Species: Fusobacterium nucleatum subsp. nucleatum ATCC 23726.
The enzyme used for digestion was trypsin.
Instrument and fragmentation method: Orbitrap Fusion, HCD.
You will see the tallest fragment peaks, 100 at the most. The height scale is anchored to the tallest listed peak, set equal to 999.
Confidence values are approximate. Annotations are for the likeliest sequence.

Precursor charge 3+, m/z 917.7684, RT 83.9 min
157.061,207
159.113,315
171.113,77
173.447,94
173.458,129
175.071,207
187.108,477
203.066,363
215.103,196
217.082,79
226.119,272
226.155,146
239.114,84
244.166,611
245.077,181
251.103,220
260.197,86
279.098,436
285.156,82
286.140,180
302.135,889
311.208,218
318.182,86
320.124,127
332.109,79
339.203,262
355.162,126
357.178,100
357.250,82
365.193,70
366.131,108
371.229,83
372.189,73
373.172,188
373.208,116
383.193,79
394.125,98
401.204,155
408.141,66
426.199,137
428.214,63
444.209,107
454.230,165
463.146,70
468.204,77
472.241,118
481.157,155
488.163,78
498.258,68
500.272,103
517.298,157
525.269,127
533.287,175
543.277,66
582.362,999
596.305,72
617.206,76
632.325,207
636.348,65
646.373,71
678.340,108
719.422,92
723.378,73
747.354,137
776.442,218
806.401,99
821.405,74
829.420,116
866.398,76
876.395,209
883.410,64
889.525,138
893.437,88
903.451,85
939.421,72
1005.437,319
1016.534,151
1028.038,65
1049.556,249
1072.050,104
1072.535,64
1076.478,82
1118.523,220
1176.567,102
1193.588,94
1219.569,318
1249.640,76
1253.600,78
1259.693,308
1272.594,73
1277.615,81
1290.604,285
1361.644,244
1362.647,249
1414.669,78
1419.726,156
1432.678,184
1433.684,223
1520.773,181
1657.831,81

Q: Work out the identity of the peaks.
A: 175.071: a2, 203.066: b2, 226.119: internal PGA, 226.155: y2-18, 244.166: y2, 285.156: internal GIN, 332.109: internal DES, 339.203: internal PGAL, 357.250: y3, 365.193: internal NLH, 366.131: b3, 372.189: internal SGIN, 394.125: internal DYD, 408.141: internal YDE, 463.146: b4-18, 468.204: internal C[Carbamidomethyl]LGH, 481.157: b4, 582.362: y6, 678.340: internal PIC[Carbamidomethyl]LGH, 719.422: y7, 776.442: y8, 829.420: y15(2+), 889.525: y9, 1028.038: y19(2+), 1049.556: y10, 1193.588: y22(2+), 1259.693: y12, 1419.726: y13, 1520.773: y14, 1657.831: y15

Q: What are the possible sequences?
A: SDYDESGINLHTC[Carbamidomethyl]PIC[Carbamidomethyl]LGHPGALPK
Confidence: 99%
Probable co-eluting peptide: SVDVAAATLEEDDQELK [z=2] - 187.108: b2, 260.197: y2, 302.135: b3, 401.204: b4, 472.241: b5, 517.298: y4, 543.277: b6, 632.325: y5, 747.354: y6, 876.395: y7, 1005.437: y8, 1118.523: y9, 1219.569: y10, 1290.604: y11, 1361.644: y12, 1432.678: y13